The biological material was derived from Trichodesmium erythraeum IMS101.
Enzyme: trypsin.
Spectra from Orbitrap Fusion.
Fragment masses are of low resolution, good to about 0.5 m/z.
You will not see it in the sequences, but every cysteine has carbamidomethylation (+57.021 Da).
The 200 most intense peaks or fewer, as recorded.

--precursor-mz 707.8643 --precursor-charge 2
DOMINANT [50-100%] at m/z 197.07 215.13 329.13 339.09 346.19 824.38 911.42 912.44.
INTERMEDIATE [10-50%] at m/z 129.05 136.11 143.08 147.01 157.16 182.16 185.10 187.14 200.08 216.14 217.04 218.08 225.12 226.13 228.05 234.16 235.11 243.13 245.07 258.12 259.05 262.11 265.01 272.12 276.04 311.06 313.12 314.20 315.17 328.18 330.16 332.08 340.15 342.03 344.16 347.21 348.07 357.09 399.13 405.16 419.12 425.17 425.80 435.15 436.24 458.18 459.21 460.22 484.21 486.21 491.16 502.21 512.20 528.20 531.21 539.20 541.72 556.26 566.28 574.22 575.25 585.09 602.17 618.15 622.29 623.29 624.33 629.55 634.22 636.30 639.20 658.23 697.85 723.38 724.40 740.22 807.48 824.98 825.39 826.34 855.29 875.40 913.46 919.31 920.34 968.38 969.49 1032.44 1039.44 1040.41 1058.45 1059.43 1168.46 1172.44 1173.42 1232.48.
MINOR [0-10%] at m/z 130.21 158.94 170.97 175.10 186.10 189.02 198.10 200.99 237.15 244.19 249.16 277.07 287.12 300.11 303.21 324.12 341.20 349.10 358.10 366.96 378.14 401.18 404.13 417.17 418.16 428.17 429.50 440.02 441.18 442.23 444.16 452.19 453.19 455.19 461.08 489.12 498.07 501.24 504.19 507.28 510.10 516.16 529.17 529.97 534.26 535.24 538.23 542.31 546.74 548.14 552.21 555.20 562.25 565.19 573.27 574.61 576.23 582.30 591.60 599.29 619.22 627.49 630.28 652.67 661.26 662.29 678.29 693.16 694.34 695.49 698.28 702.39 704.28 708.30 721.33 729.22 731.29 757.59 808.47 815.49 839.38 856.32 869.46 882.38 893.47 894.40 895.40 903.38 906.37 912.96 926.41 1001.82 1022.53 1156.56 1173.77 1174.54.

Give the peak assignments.
mz,ion
147.01,y1
218.08,y2
346.19,y3
459.21,y4
622.29,y5
723.38,y6
824.38,y7
911.42,y8
1058.45,y9
1172.44,y10
243.13,b2
357.09,b3
504.19,b4
129.05,y1-H2O
200.08,y2-H2O
328.18,y3-H2O
442.23,y4-NH3
893.47,y8-H2O
894.40,y8-NH3
225.12,b2-H2O
339.09,b3-H2O
486.21,b4-H2O
573.27,b5-H2O
574.22,b5-NH3
215.13,a2
329.13,a3
136.11,Imm-Y
358.10,b3 13C
460.22,y4 13C
724.40,y6 13C
1059.43,y9 13C
1173.42,y10 13C

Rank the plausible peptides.
1. ELNFSTTYIQAK, very strong, 99%